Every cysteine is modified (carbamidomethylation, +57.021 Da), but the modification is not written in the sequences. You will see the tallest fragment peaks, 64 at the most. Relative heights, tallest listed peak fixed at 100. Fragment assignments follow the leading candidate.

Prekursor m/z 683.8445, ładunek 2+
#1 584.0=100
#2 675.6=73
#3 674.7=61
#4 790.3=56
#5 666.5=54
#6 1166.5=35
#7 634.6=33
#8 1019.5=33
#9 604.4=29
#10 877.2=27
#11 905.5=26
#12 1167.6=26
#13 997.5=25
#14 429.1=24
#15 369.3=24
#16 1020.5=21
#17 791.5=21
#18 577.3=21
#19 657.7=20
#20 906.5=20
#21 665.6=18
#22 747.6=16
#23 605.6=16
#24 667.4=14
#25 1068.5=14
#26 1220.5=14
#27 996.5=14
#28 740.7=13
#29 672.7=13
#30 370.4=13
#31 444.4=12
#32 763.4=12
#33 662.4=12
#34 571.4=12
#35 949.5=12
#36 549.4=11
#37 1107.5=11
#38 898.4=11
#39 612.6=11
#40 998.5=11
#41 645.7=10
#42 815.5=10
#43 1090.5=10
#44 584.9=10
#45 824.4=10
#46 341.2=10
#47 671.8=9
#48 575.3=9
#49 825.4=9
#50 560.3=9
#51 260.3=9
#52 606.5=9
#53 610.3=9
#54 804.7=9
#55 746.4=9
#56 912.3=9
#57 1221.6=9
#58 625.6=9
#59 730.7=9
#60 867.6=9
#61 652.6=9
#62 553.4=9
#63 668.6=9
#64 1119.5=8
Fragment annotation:
y(2) +IK	260.3
y(4) +AL	444.4
y(5) +C	604.4
y(6) +W	790.3
y(7) +D	905.5
y(8) +N	1019.5
y(9) +F	1166.5
y(9)^2	584.0
y(10)^2 +T	634.6
b(5)	577.3
b(6) +W	763.4
b(9) +CAL	1107.5
b(10) +I	1220.5
b(5)-NH3	560.3
b(6)-NH3	746.4
b(9)-NH3	1090.5
prec-H2O^2	674.7
y(6) 13C	791.5
y(8) 13C	1020.5
y(9) 13C	1167.6
b(10) 13C	1221.6
Interpretation: VTFNDWCALIK, 99%
Modifications: only the fixed ones
Monoisotopic mass: 1365.6751 Da
Backbone bonds with an ion: 9 of 10
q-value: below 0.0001
From protein: Glycogen debranching enzyme (CGI_10005175, K1PWW6)
Position in protein: 119-129
Taxon: Magallana gigas
Stretches of unproven order: A8-L9

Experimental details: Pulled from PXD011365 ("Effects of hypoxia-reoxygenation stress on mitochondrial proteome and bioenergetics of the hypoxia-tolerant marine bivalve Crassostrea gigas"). Sample organism: Magallana gigas. The sample: material: gill mitochondria; extract: phosphoprotein-enriched mitochondrial proteins. Cleaved with trypsin. The fragment scans are low resolution (about ±0.5 m/z).